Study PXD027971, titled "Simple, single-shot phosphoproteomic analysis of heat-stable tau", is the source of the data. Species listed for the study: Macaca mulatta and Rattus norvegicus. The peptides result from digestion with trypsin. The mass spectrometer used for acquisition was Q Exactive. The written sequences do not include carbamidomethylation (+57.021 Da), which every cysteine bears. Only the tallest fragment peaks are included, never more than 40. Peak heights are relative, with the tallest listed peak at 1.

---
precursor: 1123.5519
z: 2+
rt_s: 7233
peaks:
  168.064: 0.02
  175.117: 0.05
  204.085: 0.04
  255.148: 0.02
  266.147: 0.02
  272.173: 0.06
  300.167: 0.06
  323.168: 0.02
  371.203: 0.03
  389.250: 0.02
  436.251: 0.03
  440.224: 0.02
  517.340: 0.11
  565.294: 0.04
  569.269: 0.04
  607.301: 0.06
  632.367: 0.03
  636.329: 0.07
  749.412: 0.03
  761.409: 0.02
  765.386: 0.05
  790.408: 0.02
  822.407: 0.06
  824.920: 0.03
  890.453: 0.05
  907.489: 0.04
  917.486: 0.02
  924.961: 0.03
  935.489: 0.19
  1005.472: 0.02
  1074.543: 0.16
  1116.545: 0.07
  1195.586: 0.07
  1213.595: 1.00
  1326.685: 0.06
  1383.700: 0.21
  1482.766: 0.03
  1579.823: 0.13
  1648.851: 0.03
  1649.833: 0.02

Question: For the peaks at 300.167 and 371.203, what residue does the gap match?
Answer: For a gap of 71.036, the match is alanine (A), with residue mass 71.037.

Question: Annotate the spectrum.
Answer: 175.12 = y1 +R; 389.25 = y3 +LT; 517.34 = y4 +K; 632.37 = y5 +D; 761.41 = y6 +E; 890.45 = y7 +E; 1116.55 = y9 +PE; 1213.60 = y10 +P; 607.30 = y10 2+; 1326.69 = y11 +L; 1383.70 = y12 +G; 1482.77 = y13 +V; 1579.82 = y14 +P; 790.41 = y14 2+; 300.17 = b2 +WL; 371.20 = b3 +A; 1195.59 = y10-H2O; 1648.85 = y15-H3PO4; 824.92 = y15-H3PO4 2+; 924.96 = y17-H3PO4 2+; 569.27 = b5-H3PO4; 765.39 = b7-H3PO4; 822.41 = b8-H3PO4; 935.49 = b9-H3PO4; 272.17 = a2; 1074.54 = parent-H3PO4 2+

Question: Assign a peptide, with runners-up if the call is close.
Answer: WLAES[+79.9663]PVGLPPEEEDKLTR
Reliability: 90%
Runners-up: none